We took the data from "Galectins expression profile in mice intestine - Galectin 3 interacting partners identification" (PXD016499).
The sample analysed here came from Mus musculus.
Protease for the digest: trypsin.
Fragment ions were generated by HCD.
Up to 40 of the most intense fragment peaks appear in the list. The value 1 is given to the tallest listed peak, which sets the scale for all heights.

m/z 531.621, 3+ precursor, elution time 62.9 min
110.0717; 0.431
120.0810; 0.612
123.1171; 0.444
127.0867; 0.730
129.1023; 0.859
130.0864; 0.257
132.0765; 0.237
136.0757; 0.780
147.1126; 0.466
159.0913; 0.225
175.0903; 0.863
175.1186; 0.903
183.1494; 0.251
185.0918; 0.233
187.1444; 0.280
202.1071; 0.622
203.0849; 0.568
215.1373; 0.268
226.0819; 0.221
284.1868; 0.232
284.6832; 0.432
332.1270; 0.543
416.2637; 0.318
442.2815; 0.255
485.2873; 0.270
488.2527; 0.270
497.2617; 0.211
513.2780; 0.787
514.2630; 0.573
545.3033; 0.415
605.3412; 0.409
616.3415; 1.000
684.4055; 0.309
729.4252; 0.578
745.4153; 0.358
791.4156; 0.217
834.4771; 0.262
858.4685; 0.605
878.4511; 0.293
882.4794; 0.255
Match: NQNLLQHTQDLLR (probable, 90%)
Monoisotopic mass: 1591.8431 Da
Matched intensity: 13%
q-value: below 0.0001
Protein: Exocyst complex component 3-like protein 4 (Exoc3l4, Q6DIA2)
Location: 679-691
Taxon: Mus musculus
Order not shown by the fragments: N1-Q6, T8-L12
Explained peaks: 110.07 = immonium H, 175.12 = y1, 226.08 = b2-17, 497.26 = y8-17^2+, 745.42 = y6, 882.48 = y7